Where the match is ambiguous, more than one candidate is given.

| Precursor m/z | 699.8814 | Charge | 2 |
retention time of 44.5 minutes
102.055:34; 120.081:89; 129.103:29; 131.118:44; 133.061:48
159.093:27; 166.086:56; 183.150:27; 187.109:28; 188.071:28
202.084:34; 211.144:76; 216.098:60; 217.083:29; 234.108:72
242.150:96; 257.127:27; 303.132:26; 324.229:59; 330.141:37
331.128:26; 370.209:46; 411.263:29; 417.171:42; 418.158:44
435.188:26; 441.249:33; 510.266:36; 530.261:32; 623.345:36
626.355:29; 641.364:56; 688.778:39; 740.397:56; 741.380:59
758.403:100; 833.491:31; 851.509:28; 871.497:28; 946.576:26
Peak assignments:
133.061 → y1 +N
234.108 → y2 +T
435.188 → y4 +SN
758.403 → y7 +PLL
871.497 → y8 +L
242.150 → b2 +LQ
370.209 → b3 +Q
441.249 → b4 +A
641.364 → b6 +SL
851.509 → b8 +PL
216.098 → y2-H2O
217.083 → y2-NH3
330.141 → y3-H2O
331.128 → y3-NH3
417.171 → y4-H2O
418.158 → y4-NH3
530.261 → y5-H2O
740.397 → y7-H2O
741.380 → y7-NH3
510.266 → b5-H2O
623.345 → b6-H2O
833.491 → b8-H2O
946.576 → b9-H2O
183.150 → LP-CO internal
202.084 → SN internal
211.144 → LP internal
257.127 → QQ internal
303.132 → SNT internal
324.229 → LPL internal
411.263 → SLPL internal
626.355 → PLLSNT internal
Rank 1: LQQASLPLLSNTN (confidence 0.99)
Error: -2.3 ppm
Bond coverage: 9 of 12
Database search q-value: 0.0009
From protein: Chymotrypsinogen A (P00766)
Protein's organism: Bos taurus
Order not shown by the fragments: L1-Q2, P7-L8, S10-N11

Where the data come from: Sample origin: Homo sapiens. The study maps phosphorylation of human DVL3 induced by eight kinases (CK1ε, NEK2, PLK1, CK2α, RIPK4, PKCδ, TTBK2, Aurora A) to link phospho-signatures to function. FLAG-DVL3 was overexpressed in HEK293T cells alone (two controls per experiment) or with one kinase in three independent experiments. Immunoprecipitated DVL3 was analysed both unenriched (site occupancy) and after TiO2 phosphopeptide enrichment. The sample: strain: HEK293T; material: cells, anti-FLAG immunoprecipitate (DVL3 gel band); genotype: FLAG-DVL3 overexpression; treatment: Aurora A co-expression; extract: unenriched digest. Enzyme used for proteolysis: trypsin. Fragmentation: HCD; instrument: LTQ Orbitrap Elite.